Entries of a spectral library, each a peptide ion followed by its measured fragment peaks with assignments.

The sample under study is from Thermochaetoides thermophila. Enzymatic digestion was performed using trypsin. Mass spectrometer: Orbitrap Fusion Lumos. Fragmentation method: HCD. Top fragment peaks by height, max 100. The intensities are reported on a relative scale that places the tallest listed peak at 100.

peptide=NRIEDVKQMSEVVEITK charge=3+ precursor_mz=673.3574
```
184.108 | 2% "b3-NH3++"
195.113 | 4%
205.097 | 2%
212.139 | 2%
215.139 | 2% "internal IT"
217.082 | 3% "internal SE"
222.124 | 2%
228.171 | 4% "internal VK"
229.118 | 3% "internal EV"
230.150 | 5% "y2-H2O"
232.111 | 2% "internal QM-CO"
248.161 | 22% "y2"
254.125 | 5% "b2-NH3"
260.107 | 3% "internal QM"
271.151 | 4% "b2"
316.151 | 4% "internal SEV"
328.187 | 3% "internal EVV"
330.112 | 2% "internal MSE-H2O"
348.123 | 2% "internal MSE"
356.230 | 3% "internal VKQ"
361.245 | 10% "y3"
384.236 | 2% "b3"
388.202 | 1% "internal KQM"
415.219 | 3% "internal SEVV"
436.751 | 4%
441.144 | 2%
447.191 | 3% "internal MSEV"
457.229 | 2% "internal IEDV"
459.155 | 3%
472.277 | 2% "y4-H2O"
474.749 | 2%
483.262 | 19% "b8-H2O++"
490.288 | 11% "y4"
492.267 | 21% "b8++"
502.272 | 2%
513.278 | 9% "b4"
519.789 | 4%
526.251 | 2%
544.262 | 5%
546.260 | 2%
548.783 | 2% "b9-H2O++"
556.321 | 3%
557.788 | 9% "b9++"
558.224 | 3%
573.298 | 10% "y10-H2O++"
582.300 | 2% "y10++"
589.356 | 13% "y5"
592.298 | 1% "b10-H2O++"
601.303 | 2% "b10++"
611.280 | 5% "b5-NH3"
628.305 | 100% "b5"
646.351 | 7% "y11++"
656.820 | 2% "b11-H2O++"
657.298 | 2%
665.826 | 5% "b11++"
667.355 | 4% "prec-H2O+++"
667.685 | 13% "prec-NH3+++"
675.302 | 3%
687.372 | 3% "y12-NH3++"
688.424 | 12% "y6"
692.849 | 2%
695.885 | 12% "y12++"
699.378 | 2% "a6"
701.362 | 4%
703.345 | 2%
706.354 | 2% "b12-H2O++"
706.851 | 3% "b12-NH3++"
709.363 | 2% "b6-H2O"
710.349 | 2% "b6-NH3"
715.360 | 8% "b12++"
727.374 | 56% "b6"
744.400 | 16%
750.896 | 2%
756.383 | 2% "b13-NH3++"
764.893 | 4% "b13++"
779.881 | 2%
785.353 | 1%
788.386 | 1%
799.455 | 2% "y7-H2O"
802.413 | 2%
815.417 | 1%
817.467 | 12% "y7"
820.412 | 2% "b14-H2O++"
820.905 | 3% "b14-NH3++"
829.414 | 9% "b14++"
838.444 | 2% "b7-NH3"
855.469 | 47% "b7"
885.957 | 2% "b15++"
886.474 | 3%
904.499 | 38% "y8"
931.456 | 2%
965.518 | 1% "b8-H2O"
966.506 | 2% "b8-NH3"
983.527 | 4% "b8"
1017.523 | 2% "y9-H2O"
1035.540 | 37% "y9"
1114.568 | 1% "b9"
1145.586 | 3% "y10-H2O"
1146.574 | 10% "y10-NH3"
1163.597 | 19% "y10"
```
ID confidence: secure, 99%

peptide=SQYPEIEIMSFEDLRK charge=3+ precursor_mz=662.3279
```
181.061 | 21%
188.103 | 4% "a2"
197.128 | 1%
198.087 | 3% "b2-H2O"
199.071 | 12% "b2-NH3"
199.108 | 11% "internal PE-CO"
207.113 | 1%
215.139 | 4% "internal EI-CO"
216.098 | 100% "b2"
225.124 | 1% "internal EI-H2O"
227.103 | 38% "internal PE"
233.128 | 5% "internal YP-CO"
243.134 | 8% "internal EI"
247.108 | 1%
261.124 | 5% "internal YP"
264.134 | 2%
288.203 | 6%
303.214 | 4% "y2"
312.192 | 3%
334.140 | 4%
340.187 | 18% "internal PEI"
354.166 | 1% "internal EIE-H2O"
356.218 | 3% "internal IEI"
362.135 | 1% "b3-NH3"
372.155 | 1% "internal YPE-H2O"
372.178 | 2% "internal EIE"
379.162 | 10% "b3"
390.167 | 11% "internal YPE"
404.222 | 1% "y6++"
416.298 | 27% "y3"
423.225 | 1%
441.235 | 4%
447.738 | 3% "y7++"
451.219 | 2%
469.230 | 31% "internal PEIE"
475.255 | 4%
501.199 | 1%
503.251 | 4% "internal YPEI"
513.258 | 2% "y8++"
531.325 | 7% "y4"
536.277 | 6% "y13+++"
546.299 | 1%
554.319 | 5%
569.800 | 2% "y9++"
582.314 | 12% "internal PEIEI"
590.630 | 2% "y14+++"
600.271 | 2%
604.299 | 1%
614.284 | 1%
627.312 | 1%
632.293 | 6%
634.328 | 12%
634.822 | 1%
637.356 | 2%
642.358 | 1% "y5-H2O"
660.368 | 10% "y5"
679.341 | 2%
690.863 | 10% "y11++"
713.354 | 4% "internal PEIEIM"
717.384 | 3%
730.858 | 2%
739.865 | 1%
740.366 | 1%
745.378 | 4%
746.380 | 4% "y12-H2O++"
748.361 | 1%
755.385 | 6% "y12++"
766.373 | 5%
785.897 | 1%
786.403 | 2%
794.906 | 3% "y13-H2O++"
800.389 | 1%
803.911 | 54% "y13++"
807.436 | 15% "y6"
821.397 | 1%
847.383 | 2% "b7"
876.440 | 3%
879.404 | 1%
885.443 | 29% "y14++"
894.468 | 45% "y7"
897.413 | 6%
940.960 | 2% "y15-NH3++"
1007.499 | 3% "y8-H2O"
1008.488 | 2% "y8-NH3"
1010.497 | 4%
1025.508 | 55% "y8"
1120.581 | 1% "y9-H2O"
1121.556 | 1% "y9-NH3"
1123.590 | 1%
1138.592 | 32% "y9"
1140.578 | 3%
1191.525 | 3%
1249.623 | 3% "y10-H2O"
1252.624 | 2%
1267.635 | 33% "y10"
1354.589 | 1%
1380.718 | 19% "y11"
1491.750 | 2% "y12-H2O"
1509.761 | 8% "y12"
1606.817 | 1% "y13"
```
ID confidence: secure, 99%

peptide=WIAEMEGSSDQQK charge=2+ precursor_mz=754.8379
```
185.128 | 2% "internal IA"
187.086 | 10%
190.068 | 2%
198.128 | 1%
200.143 | 12%
201.087 | 7% "internal AE"
210.128 | 2%
226.155 | 1%
227.102 | 2%
227.154 | 9%
233.095 | 2% "internal EM-CO"
240.135 | 1%
240.477 | 1%
242.113 | 1%
244.093 | 1% "internal DQ"
255.149 | 27%
257.124 | 1% "internal QQ"
257.161 | 2% "y2-H2O"
258.145 | 4% "y2-NH3"
261.090 | 3% "internal EM"
272.175 | 100% "a2"
275.171 | 4% "y2"
283.144 | 4%
297.122 | 1%
300.170 | 24% "b2"
303.153 | 5%
314.171 | 3% "internal IAE"
326.186 | 4%
331.124 | 2% "internal SDQ"
331.147 | 2%
332.127 | 2% "internal AEM"
333.191 | 1%
338.185 | 2%
354.182 | 2%
368.194 | 1%
369.177 | 2%
371.208 | 8% "b3"
372.118 | 1%
385.219 | 7% "y3-H2O"
386.203 | 8% "y3-NH3"
387.168 | 1%
403.230 | 7% "y3"
422.129 | 1%
440.142 | 2%
447.170 | 1%
455.229 | 2%
458.153 | 1%
461.171 | 2% "internal AEME"
475.178 | 2%
483.223 | 1%
500.249 | 4% "b4"
518.256 | 5% "y4"
546.217 | 1%
586.209 | 2%
603.239 | 1%
604.220 | 1%
605.236 | 1%
605.288 | 9% "y5"
663.857 | 1%
673.390 | 1%
678.367 | 7%
692.320 | 7% "y6"
722.389 | 2%
722.918 | 4%
731.331 | 3% "y7-H2O"
732.320 | 2% "y7-NH3"
746.325 | 3% "prec-NH3++"
749.341 | 29% "y7"
791.453 | 2%
807.284 | 1%
860.372 | 5% "y8-H2O"
863.307 | 1%
878.383 | 20% "y8"
881.311 | 1%
935.338 | 2%
944.392 | 1%
960.472 | 6%
991.414 | 2% "b9"
992.402 | 2% "y9-NH3"
1009.423 | 25% "y9"
1063.397 | 1%
1064.378 | 1%
1120.456 | 6% "y10-H2O"
1138.465 | 18% "y10"
1142.049 | 2%
1161.500 | 4%
1177.599 | 1%
1191.494 | 4% "y11-H2O"
1192.479 | 3% "y11-NH3"
1209.502 | 72% "y11"
1283.563 | 2%
1322.586 | 6% "y12"
```
ID confidence: secure, 99%

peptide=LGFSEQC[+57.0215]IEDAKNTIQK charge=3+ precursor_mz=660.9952
```
189.087 | 4% "internal SE-CO"
199.071 | 5% "internal SE-H2O"
199.179 | 4%
205.096 | 6% "internal GF"
207.112 | 9% "internal FS-CO"
216.097 | 3% "internal NT"
217.081 | 9% "internal SE"
217.097 | 5% "internal FS-H2O"
227.174 | 3%
235.107 | 9% "internal FS"
239.150 | 3%
240.097 | 3% "internal EQ-H2O"
240.134 | 6%
246.126 | 18%
257.160 | 12% "y2-H2O"
258.108 | 6% "internal EQ"
258.144 | 22% "y2-NH3"
273.159 | 4%
274.120 | 10%
275.171 | 20% "y2"
289.096 | 7% "internal QC[+57.0215]"
292.129 | 7% "internal GFS"
311.170 | 3%
318.181 | 9% "b3"
335.890 | 3%
345.139 | 7% "internal SEQ"
345.160 | 3%
364.149 | 4% "internal FSE"
367.343 | 3%
385.152 | 5% "internal C[+57.0215]IE-H2O"
388.255 | 5% "y3"
400.128 | 5% "internal EQC[+57.0215]-H2O"
401.743 | 12% "y7++"
403.162 | 7% "internal C[+57.0215]IE"
405.214 | 3% "b4"
414.161 | 5%
418.139 | 3% "internal EQC[+57.0215]"
421.173 | 3% "internal GFSE"
422.203 | 3%
459.258 | 4% "y8++"
487.156 | 3%
489.302 | 8% "y4"
505.170 | 7% "internal SEQC[+57.0215]"
513.209 | 3%
514.195 | 3%
518.192 | 3% "internal C[+57.0215]IED"
523.775 | 4% "y9++"
531.221 | 7% "internal EQC[+57.0215]I"
580.319 | 3% "y10++"
580.821 | 4% "y10++ isotope"
603.346 | 19% "y5"
604.291 | 9% "y15+++"
617.300 | 3%
618.255 | 5%
646.246 | 5%
651.821 | 4% "y11-NH3++"
654.994 | 3% "prec-H2O+++"
655.655 | 3%
659.299 | 3%
709.261 | 3%
715.358 | 18% "y12-H2O++"
715.853 | 34% "y12-NH3++"
724.364 | 21% "y12++"
731.439 | 14% "y6"
747.300 | 3%
754.372 | 3%
771.362 | 5%
772.386 | 5%
779.878 | 12% "y13-H2O++"
788.884 | 26% "y13++"
802.477 | 21% "y7"
805.386 | 3%
814.882 | 3%
822.346 | 5% "b7"
823.395 | 10% "y14-H2O++"
832.400 | 100% "y14++"
846.434 | 3%
897.433 | 3%
900.443 | 5%
905.935 | 22% "y15++"
917.504 | 27% "y8"
925.440 | 8% "y16-H2O++"
925.938 | 12% "y16-NH3++"
933.378 | 3%
934.446 | 71% "y16++"
977.474 | 6%
1024.458 | 3%
1028.537 | 8% "y9-H2O"
1038.669 | 5%
1046.546 | 50% "y9"
1048.509 | 11%
1093.479 | 5%
1159.631 | 24% "y10"
1258.537 | 3%
1284.592 | 3%
1302.615 | 5%
1319.662 | 27% "y11"
1389.636 | 7%
1430.691 | 5% "y12-NH3"
1447.721 | 5% "y12"
```
ID confidence: secure, 99%

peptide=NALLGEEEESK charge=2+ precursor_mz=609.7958
```
185.129 | 2% "internal AL"
186.087 | 33% "b2"
187.071 | 2% "internal GE"
199.181 | 6% "internal LL-CO"
216.134 | 1% "y2-H2O"
227.176 | 3% "internal LL"
234.145 | 9% "y2"
240.134 | 5%
241.082 | 2% "internal EE-H2O"
254.150 | 2%
259.093 | 3% "internal EE"
271.177 | 9% "a3"
281.161 | 6% "b3-H2O"
282.145 | 8% "b3-NH3"
299.172 | 61% "b3"
300.155 | 1% "internal LGE"
316.114 | 3% "internal GEE"
345.177 | 5% "y3-H2O"
355.070 | 1%
363.188 | 6% "y3"
370.125 | 2% "internal EEE-H2O"
388.136 | 3% "internal EEE"
412.256 | 3% "b4"
427.146 | 1%
429.198 | 1% "internal LGEE"
445.157 | 3% "internal GEEE"
460.714 | 2% "y8++"
474.220 | 2% "y4-H2O"
492.230 | 8% "y4"
540.230 | 1%
556.189 | 1%
557.767 | 3%
558.242 | 1%
574.200 | 3%
603.262 | 2% "y5-H2O"
621.273 | 9% "y5"
661.231 | 2%
661.334 | 1%
687.284 | 3%
732.305 | 2% "y6-H2O"
750.315 | 8% "y6"
774.316 | 2%
789.326 | 4% "y7-H2O"
807.337 | 100% "y7"
902.410 | 5% "y8-H2O"
920.420 | 91% "y8"
930.406 | 1%
1015.494 | 2% "y9-H2O"
1033.505 | 38% "y9"
1104.542 | 2% "y10"
1114.526 | 8%
```
ID confidence: secure, 99%